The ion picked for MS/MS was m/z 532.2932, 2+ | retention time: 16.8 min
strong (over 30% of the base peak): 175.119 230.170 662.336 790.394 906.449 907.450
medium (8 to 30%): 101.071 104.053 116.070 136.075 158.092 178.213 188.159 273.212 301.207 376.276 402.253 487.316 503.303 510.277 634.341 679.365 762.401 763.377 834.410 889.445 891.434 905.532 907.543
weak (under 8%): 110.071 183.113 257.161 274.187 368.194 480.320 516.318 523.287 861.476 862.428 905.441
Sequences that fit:
* [TMT6plex]-ATEMQVR (95%)
PTMs: a TMT 6/10/11-plex tag on the N-terminus; Calculated monoisotopic mass: 1062.5695 Da; Error: +2.2 ppm; Explained intensity: 53%; Bonds covered: 5 of 6; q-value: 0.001; Species: Felis catus; Order taken from the database: E3-M4
Assignments: b5 at 790.394; intact tag at 230.170; b4 at 662.336; y1 at 175.119; y6 at 763.377; a5 at 762.401; y1-17 at 158.092; a1 at 273.212; b2 at 402.253; b1 at 301.207; a4 at 634.341; Imm-M at 104.053; a3 at 503.303; Imm-Q at 101.071; y2 at 274.187; precursor-18^2 at 523.287; y2-17 at 257.161

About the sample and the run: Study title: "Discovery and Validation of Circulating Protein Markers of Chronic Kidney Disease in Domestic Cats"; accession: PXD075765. Sample from Felis catus. The protease used was trypsin. Spectra from Orbitrap Fusion Lumos.